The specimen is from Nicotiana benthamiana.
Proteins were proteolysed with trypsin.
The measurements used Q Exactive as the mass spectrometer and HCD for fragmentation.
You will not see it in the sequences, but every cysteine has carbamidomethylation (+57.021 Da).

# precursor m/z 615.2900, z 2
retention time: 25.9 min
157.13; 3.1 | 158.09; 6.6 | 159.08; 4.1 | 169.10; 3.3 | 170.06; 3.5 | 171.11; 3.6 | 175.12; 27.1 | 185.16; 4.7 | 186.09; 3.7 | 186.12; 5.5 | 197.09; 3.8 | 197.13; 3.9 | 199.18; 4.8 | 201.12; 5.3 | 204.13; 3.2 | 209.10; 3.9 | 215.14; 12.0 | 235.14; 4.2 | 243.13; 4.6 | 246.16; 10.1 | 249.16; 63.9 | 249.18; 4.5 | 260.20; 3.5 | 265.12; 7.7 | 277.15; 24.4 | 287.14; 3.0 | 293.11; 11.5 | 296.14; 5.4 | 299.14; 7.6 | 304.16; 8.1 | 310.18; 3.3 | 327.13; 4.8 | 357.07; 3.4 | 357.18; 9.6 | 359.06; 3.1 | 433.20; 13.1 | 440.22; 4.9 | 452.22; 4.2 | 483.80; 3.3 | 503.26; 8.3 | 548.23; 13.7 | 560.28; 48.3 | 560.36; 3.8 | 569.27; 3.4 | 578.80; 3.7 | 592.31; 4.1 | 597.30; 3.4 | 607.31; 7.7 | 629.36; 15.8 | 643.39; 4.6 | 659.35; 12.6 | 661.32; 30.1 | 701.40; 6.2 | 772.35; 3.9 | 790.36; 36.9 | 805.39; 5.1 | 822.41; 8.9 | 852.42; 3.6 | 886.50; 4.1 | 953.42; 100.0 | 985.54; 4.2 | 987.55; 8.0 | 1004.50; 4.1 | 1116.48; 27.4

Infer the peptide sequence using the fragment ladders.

The neutral mass is 1228.565 Da for the 2+ precursor at m/z 615.2900.

y series, read from the C-terminus, starting from water plus a proton (19.018):
y1 175.12: +156.10 = R
y2 304.16: +129.04 = E
y3 433.20: +129.04 = E
y4 548.23: +115.03 = D
y5 661.32: +113.09 = L/I
y6 790.36: +129.04 = E
y7 953.42: +163.06 = Y
y8 1116.48: +163.06 = Y
What is left from the last y ion to MH+: 113.09 = L/I

b series read N-terminus first; origin at a proton (1.007):
b2 277.15: +276.14 = a gap that fits L/I + Y (order open)
b3 440.22: +163.07 = Y

IYYELDEER matches; calculated mass 1228.561 Da. Telling L from I takes more than these masses.

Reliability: 99%
What each peak is: y1-NH3 = 158.09 | y1 = 175.12 | EL-CO internal = 215.14 | EL internal = 243.13 | a2 = 249.16 | YE-CO internal = 265.12 | b2 = 277.15 | y2-NH3 = 287.14 | YE internal = 293.11 | YY-CO internal = 299.14 | y2 = 304.16 | YY internal = 327.13 | y3 = 433.20 | b3 = 440.22 | y4 = 548.23 | y5 = 661.32 | y6-H2O = 772.35 | y6 = 790.36 | y7 = 953.42 | y8 = 1116.48